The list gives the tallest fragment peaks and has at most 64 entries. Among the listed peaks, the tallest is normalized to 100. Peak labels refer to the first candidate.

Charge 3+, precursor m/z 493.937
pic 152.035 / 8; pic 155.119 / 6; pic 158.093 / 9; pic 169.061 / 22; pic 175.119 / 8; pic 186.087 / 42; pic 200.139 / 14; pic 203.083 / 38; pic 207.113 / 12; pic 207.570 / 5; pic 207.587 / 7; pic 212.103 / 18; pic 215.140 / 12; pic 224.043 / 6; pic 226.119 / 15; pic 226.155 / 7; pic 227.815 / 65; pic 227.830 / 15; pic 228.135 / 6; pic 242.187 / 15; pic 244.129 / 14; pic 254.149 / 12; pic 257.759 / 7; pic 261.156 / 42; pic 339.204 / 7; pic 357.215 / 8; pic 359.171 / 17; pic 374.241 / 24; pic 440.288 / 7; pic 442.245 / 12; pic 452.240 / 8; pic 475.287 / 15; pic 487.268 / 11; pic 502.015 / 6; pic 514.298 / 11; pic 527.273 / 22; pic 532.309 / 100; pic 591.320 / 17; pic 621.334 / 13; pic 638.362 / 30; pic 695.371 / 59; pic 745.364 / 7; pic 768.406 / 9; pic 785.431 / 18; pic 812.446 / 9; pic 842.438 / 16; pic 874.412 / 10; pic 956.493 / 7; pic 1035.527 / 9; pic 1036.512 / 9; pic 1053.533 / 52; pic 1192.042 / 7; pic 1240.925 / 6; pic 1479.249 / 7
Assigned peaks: 261.156 -> y2 +NK; 374.241 -> y3 +L; 475.287 -> y4 +T; 532.309 -> y5 +G; 695.371 -> y6 +Y; 842.438 -> y7 +F; 956.493 -> y8 +N; 1053.533 -> y9 +P; 527.273 -> y9++; 591.320 -> y10++ +K; 186.087 -> b2 +AN; 638.362 -> b6; 785.431 -> b7 +F; 244.129 -> y2-NH3; 357.215 -> y3-NH3; 514.298 -> y5-H2O; 1035.527 -> y9-H2O; 1036.512 -> y9-NH3; 169.061 -> b2-NH3; 254.149 -> b5-NH3++; 621.334 -> b6-NH3; 768.406 -> b7-NH3; 158.093 -> a2; 200.139 -> internal-NI-CO; 212.103 -> internal-PN; 215.140 -> internal-TL; 226.155 -> internal-KP; 228.135 -> internal-NI; 242.187 -> internal-IK; 359.171 -> internal-PNF; 487.268 -> internal-KPNF
Best candidate: ANIKPNFYGTLNK - 99%
PTMs: none
Monoisotopic mass: 1478.7882 Da
Bonds covered: 10 of 12
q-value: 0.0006
Measured neutral mass: 1478.789 Da
Order not fixed by the main ion series: A1-N2, N12-K13

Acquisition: Peptides were produced with trypsin as the protease. The instrument was Orbitrap Exploris 240.